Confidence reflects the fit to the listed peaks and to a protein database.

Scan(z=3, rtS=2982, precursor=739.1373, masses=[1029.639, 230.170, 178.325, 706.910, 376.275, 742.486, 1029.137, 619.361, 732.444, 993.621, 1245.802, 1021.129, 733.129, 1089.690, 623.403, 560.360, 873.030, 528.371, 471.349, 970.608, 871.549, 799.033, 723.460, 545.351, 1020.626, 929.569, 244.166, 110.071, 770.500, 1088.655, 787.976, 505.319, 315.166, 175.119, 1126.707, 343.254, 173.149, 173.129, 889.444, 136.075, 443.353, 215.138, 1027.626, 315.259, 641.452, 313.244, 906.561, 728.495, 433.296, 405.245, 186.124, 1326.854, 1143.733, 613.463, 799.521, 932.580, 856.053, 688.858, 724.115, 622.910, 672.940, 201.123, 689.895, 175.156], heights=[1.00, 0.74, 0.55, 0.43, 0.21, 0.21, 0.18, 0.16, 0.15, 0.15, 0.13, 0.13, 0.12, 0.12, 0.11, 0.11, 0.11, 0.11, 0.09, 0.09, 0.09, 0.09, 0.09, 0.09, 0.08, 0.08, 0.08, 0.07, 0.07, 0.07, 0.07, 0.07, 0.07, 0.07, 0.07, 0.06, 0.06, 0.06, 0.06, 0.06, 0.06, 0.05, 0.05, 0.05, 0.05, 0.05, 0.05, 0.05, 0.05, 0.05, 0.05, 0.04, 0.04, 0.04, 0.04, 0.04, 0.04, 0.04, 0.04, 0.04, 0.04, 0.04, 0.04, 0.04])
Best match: K[TMT6plex]IGLETVGVK[TMT6plex]INEK[TMT6plex]
P(correct): 0.95
Mods: a TMT 6/10/11-plex tag on K1, a TMT 6/10/11-plex tag on K10 and a TMT 6/10/11-plex tag on K14; Molecular formula: C92[13C]12H182N21[15N]3O27; Calculated mass: 2214.3920 Da; Precursor mass error: -0.9 ppm; Intensity explained: 46%; Bonds covered: 13 of 13; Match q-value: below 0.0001; Order taken from the database: none
Matched peaks: 230.170 whole tag, 376.275 y1, 443.353 a2, 471.349 b2, 505.319 y2, 528.371 b3, 545.351 y5(2+), 613.463 a4, 619.361 y3, 623.403 y7(2+), 641.452 b4, 672.940 y8(2+), 723.460 y9(2+), 732.444 y4, 733.129 precursor-18(3+), 742.486 b10(2+), 770.500 b5, 787.976 y10(2+), 799.033 b11(2+), 856.053 b12(2+), 871.549 b6, 873.030 y12(2+), 929.569 y13(2+), 970.608 b7, 1027.626 b8, 1089.690 y5, 1126.707 b9, 1245.802 y7, 1326.854 y8-18

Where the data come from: In terms of species, the sample is from Homo sapiens. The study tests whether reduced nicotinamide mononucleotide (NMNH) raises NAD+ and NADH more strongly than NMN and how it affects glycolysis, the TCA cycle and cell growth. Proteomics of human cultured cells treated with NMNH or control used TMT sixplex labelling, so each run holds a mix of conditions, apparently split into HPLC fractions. Conditions of this sample: material: cultured cells. Protease used: trypsin. Setup: Orbitrap Fusion Lumos, HCD.